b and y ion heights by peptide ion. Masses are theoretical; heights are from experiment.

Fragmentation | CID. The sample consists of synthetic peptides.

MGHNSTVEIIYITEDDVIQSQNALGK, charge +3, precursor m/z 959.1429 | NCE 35
314.629	1	b6^2+
315.682	1	y6^2+
317.218	5	y3
326.128	1	b3
364.163	1	b7^2+
388.255	6	y4
423.227	1	y8^2+
428.685	1	b8^2+
440.171	1	b4
479.769	1	y9^2+
485.227	1	b9^2+
502.298	12	y5
527.203	1	b5
529.304	1	y10^2+
541.769	3	b10^2+
586.817	1	y11^2+
623.300	8	b11^2+
628.251	1	b6
630.357	10	y6
644.331	1	y12^2+
679.842	3	b12^2+
708.852	1	y13^2+
717.389	52	y7
727.319	3	b7
730.366	3	b13^2+
759.376	3	y14^2+
794.887	6	b14^2+
815.918	3	y15^2+
845.448	43	y8
852.401	7	b15^2+
856.362	4	b8
897.449	6	y16^2+
909.914	10	b16^2+
959.449	1	b17^2+
969.446	6	b9
1015.991	29	b18^2+
1057.600	6	y10
1080.020	40	b19^2+
1082.530	15	b10
1123.536	14	b20^2+
1124.589	4	y20^2+
1172.627	5	y11
1187.565	17	b21^2+
1218.629	1	y22^2+
1244.587	21	b22^2+
1245.593	14	b11
1275.650	1	y23^2+
1280.105	42	b23^2+
1287.654	8	y12
1336.647	100	b24^2+
1344.180	1	y24^2+
1358.677	9	b12
1365.158	16	b25^2+
1372.691	1	y25^2+
1416.697	3	y13
1459.725	2	b13
1517.744	6	y14
1588.768	1	b14
1630.828	2	y15
1703.795	2	b15
1793.892	1	y16
1818.821	1	b16
1917.890	1	b17

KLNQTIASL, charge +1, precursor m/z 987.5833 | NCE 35
356.229	6	b3
403.255	1	y4
484.288	13	b4
504.303	1	y5
585.336	13	b5
632.361	3	y6
698.420	95	b6
746.404	4	y7
769.457	100	b7
856.489	91	b8
859.488	5	y8

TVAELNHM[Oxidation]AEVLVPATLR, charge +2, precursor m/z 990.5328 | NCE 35
288.203	1	y2
389.251	1	y3
401.203	1	b4
460.288	1	y4
492.234	1	b9^2+
499.306	1	y9^2+
514.287	1	b5
556.756	1	b10^2+
557.341	100	y5
606.290	3	b11^2+
608.342	1	y11^2+
628.330	1	b6
656.409	20	y6
662.832	1	b12^2+
676.871	5	y12^2+
712.366	5	b13^2+
733.893	2	y13^2+
760.893	4	b14^2+
765.389	9	b7
769.493	18	y7
790.435	6	y14^2+
796.411	1	b15^2+
846.935	2	b16^2+
854.956	5	y15^2+
868.561	21	y8
890.475	13	y16^2+
903.477	2	b17^2+
912.424	10	b8
983.461	1	b9
997.604	7	y9
1068.641	25	y10
1112.504	13	b10
1211.573	13	b11
1215.677	14	y11
1324.657	19	b12
1352.735	13	y12
1423.725	79	b13
1466.778	9	y13
1520.778	1	b14
1579.862	1	y14
1591.815	2	b15
1692.863	1	b16
1708.905	1	y15
1779.942	1	y16
1805.947	2	b17